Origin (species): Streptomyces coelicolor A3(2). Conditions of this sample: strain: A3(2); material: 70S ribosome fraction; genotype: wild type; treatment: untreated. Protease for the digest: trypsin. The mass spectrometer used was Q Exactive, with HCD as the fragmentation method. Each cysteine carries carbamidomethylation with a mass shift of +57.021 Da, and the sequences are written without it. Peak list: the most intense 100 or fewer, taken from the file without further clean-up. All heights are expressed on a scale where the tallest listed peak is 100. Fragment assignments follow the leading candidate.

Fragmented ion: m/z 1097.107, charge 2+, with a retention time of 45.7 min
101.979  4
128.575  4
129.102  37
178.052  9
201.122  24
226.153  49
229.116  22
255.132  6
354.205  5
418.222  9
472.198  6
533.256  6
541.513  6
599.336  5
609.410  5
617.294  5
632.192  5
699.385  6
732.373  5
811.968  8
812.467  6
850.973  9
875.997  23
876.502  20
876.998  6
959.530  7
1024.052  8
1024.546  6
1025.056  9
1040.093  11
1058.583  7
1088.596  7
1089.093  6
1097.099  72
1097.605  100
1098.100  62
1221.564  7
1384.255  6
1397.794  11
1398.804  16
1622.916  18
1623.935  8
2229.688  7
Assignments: 418.222 y4, 533.256 y5 +D, 732.373 y7 +AK, 1088.596 y10 +EKV, 1397.794 y13 +PVL, 699.385 y13++, 1622.916 y15 +PK, 811.968 y15++, 875.997 y17++ +GA, 229.116 b2 +DL, 959.530 b19++, 1024.052 b20++ +E, 129.102 y1-H2O, 201.122 a2, 1097.099 precursor++, 812.467 y15++ isotope, 876.502 y17++ isotope, 876.998 y17++ 2nd isotope, 1024.546 b20++ isotope, 1025.056 b20++ 2nd isotope, 1097.605 precursor++ isotope, 1098.100 precursor++ 2nd isotope, 1398.804 y13 isotope
Candidate sequences: {"DLVDGAPKPVLEKVAKDAAEK": "90%"}
Mods: none
Theoretical neutral mass: 2192.2052 Da
Backbone bonds with an ion: 10 of 20
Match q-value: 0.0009
Source protein: Large ribosomal subunit protein bL12 (rplL, P41102)
Residues: 92-112
Taxon: Streptomyces coelicolor
Order taken from the database: D1-L2, V3-D4, G5-A6, P7-K8, P9-L11, E12-V14, A15-K16